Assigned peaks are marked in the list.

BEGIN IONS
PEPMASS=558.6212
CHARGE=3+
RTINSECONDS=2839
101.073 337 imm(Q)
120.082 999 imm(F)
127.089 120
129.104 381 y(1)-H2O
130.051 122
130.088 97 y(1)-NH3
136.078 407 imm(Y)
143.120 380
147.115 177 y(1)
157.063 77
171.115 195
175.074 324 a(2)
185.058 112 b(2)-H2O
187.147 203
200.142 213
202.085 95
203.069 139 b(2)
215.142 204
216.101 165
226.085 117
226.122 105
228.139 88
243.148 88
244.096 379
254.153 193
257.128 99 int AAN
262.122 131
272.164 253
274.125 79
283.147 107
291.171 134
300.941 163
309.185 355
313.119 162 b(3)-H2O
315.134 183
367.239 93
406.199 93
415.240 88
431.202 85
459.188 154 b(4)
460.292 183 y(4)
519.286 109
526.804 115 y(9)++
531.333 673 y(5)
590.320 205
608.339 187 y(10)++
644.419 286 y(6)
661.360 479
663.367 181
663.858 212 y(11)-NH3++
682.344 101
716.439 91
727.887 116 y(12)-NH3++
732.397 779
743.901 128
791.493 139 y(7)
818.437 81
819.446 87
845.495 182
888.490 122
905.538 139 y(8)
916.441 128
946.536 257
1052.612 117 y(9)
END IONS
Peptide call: DSQQYFNFIAANKK
Match confidence: 99%
Runners-up: none in contention
Modified residues: none
Theoretical neutral mass: 1672.8209 Da
Further peaks fit a co-eluting peptide: GITLAAAIDSGK (2+), giving b(2) 171.115, b(3) 272.164, y(3) 291.171, y(4) 406.199, y(5) 519.286, y(6) 590.320, y(7) 661.360, y(8) 732.397, y(10) 946.536

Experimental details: Proteins were cut into peptides with trypsin. Spectra from Q Exactive HF-X, fragmentation method HCD.